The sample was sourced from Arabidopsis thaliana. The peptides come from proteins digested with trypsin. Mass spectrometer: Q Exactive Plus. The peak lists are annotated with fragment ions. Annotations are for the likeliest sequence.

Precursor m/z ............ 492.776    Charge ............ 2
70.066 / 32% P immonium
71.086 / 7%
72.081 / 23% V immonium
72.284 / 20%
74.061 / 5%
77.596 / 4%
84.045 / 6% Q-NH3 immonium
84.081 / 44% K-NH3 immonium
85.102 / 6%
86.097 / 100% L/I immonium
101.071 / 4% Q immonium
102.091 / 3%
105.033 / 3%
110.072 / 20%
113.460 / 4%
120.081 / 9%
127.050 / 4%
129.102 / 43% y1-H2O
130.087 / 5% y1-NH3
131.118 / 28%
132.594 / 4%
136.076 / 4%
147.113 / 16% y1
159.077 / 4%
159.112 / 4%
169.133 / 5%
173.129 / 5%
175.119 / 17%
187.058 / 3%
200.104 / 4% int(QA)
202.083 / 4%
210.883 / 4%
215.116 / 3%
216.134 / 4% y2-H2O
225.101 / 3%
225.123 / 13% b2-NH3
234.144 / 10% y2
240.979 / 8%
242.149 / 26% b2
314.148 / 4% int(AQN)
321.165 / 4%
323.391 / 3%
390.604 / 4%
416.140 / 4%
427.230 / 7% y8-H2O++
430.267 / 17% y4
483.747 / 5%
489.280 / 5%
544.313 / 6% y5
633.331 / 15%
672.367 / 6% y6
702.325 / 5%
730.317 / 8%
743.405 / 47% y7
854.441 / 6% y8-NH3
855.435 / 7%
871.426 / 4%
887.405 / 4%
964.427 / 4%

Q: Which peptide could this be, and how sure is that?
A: LQAQNPVSK
Reliability: near certain

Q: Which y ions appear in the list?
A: y1, y2, y4, y5, y6 and y7.

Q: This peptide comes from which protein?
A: (thale cress) hypothetical protein (AT9943_LOCUS2172, A0A7G2DVX9), residues 255 to 263 (shared; other genes: 3).

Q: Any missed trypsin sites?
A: Missed sites: 0.